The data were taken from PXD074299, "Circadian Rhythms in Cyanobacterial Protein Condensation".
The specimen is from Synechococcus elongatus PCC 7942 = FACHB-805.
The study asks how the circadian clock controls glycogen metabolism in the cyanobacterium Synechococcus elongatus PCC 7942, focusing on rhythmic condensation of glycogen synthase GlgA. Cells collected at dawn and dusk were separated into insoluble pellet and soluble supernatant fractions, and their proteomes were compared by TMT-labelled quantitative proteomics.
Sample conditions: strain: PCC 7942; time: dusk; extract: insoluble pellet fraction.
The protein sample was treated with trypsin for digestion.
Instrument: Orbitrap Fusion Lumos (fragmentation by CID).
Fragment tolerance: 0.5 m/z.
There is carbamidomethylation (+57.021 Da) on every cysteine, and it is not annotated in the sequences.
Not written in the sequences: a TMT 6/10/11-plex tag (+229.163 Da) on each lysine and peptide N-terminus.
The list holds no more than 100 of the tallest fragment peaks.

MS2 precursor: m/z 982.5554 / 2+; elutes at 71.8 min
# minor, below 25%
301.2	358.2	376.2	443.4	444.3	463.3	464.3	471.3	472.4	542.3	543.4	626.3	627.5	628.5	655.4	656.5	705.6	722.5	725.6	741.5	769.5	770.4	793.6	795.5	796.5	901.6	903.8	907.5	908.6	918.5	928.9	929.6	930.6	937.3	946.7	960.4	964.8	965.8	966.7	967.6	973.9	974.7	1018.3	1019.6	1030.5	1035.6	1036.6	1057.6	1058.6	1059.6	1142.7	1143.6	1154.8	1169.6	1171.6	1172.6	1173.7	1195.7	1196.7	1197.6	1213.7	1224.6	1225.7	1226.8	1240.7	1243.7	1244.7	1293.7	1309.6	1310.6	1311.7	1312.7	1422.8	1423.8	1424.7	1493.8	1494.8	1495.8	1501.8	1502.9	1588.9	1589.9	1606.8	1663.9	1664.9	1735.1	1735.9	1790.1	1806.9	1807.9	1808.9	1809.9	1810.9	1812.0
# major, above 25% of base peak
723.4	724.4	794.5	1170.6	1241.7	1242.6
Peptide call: AGLALNCQIAPYSK [0.99]
Formula: C82[13C]8H148N20[15N]2O24S
Calculated mass: 1963.0967 Da
Error: -0.2 ppm
Share of listed intensity explained: 75%
Cleavages seen: 12 of 13
Observed mass: 1963.096 Da
Interpreted peaks: {"y1": 376.2, "y2": 463.3, "y3": 626.3, "y4": 723.4, "y5": 794.5, "y6": 907.5, "y7": 1035.6, "y8": 1195.7, "y9": 1309.6, "y10": 1422.8, "y11": 1493.8, "y13": 1663.9, "b1": 301.2, "b3": 471.3, "b4": 542.3, "b5": 655.4, "b6": 769.5, "b7": 929.6, "b8": 1057.6, "b9": 1170.6, "b10": 1241.7, "b12": 1501.8, "b10-NH3": 1224.6, "a3": 443.4, "a6": 741.5, "a9": 1142.7, "y2 isotope": 464.3, "b3 isotope": 472.4, "b4 isotope": 543.4, "b5 isotope": 656.5, "y4 isotope": 724.4, "b6 isotope": 770.4, "y5 isotope": 795.5, "y6 isotope": 908.6, "b7 isotope": 930.6, "y7 isotope": 1036.6, "b8 isotope": 1058.6, "b9 isotope": 1171.6, "y8 isotope": 1196.7, "b10-NH3 isotope": 1225.7, "b10 isotope": 1242.6, "y9 isotope": 1310.6, "y10 isotope": 1423.8, "y11 isotope": 1494.8, "b12 isotope": 1502.9, "y13 isotope": 1664.9}